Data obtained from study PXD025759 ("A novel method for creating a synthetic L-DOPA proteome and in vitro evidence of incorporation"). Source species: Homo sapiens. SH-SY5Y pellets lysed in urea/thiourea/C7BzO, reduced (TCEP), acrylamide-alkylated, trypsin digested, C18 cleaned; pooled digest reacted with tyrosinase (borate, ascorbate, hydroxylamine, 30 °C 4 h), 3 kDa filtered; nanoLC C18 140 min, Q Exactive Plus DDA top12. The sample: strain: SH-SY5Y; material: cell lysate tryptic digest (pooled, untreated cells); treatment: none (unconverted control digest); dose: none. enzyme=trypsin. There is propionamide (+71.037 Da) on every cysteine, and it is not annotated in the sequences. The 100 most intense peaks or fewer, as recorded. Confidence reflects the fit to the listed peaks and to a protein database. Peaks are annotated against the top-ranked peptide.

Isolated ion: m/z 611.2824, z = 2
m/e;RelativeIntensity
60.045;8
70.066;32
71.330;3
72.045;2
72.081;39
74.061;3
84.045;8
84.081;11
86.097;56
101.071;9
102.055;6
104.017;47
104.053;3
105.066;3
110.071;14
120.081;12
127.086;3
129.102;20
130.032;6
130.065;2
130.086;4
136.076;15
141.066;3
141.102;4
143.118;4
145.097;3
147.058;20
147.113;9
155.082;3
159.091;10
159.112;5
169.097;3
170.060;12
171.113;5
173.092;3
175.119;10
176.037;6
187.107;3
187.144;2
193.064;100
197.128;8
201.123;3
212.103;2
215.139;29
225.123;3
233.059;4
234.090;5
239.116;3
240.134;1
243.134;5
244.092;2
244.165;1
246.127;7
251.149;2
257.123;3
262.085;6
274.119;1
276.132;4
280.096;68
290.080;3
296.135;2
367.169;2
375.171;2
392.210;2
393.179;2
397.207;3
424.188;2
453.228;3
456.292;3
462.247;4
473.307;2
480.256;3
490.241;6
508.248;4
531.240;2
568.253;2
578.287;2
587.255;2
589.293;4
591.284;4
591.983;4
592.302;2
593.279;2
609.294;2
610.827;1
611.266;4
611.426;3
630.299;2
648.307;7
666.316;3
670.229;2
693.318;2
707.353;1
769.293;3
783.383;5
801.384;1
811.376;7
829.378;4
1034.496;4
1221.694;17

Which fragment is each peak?
193.064 y1, 280.096 y2, 393.179 y3, 243.134 b2, 508.248 b5, 609.294 b6, 666.316 b7, 829.378 b8, 262.085 y2-H2O, 375.171 y3-H2O, 225.123 b2-H2O, 490.241 b5-H2O, 591.284 b6-H2O, 648.307 b7-H2O, 811.376 b8-H2O, 102.055 a1, 215.139 a2, 480.256 a5, 801.384 a8, 201.123 internal-LS, 296.135 internal-GHT, 367.169 internal-AGHT, 60.045 imm S, 74.061 imm T, 84.045 imm E-H2O, 86.097 imm L/I, 110.071 imm H, 136.076 imm Y

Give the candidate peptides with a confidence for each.
ELAGHTGYLSC [99%]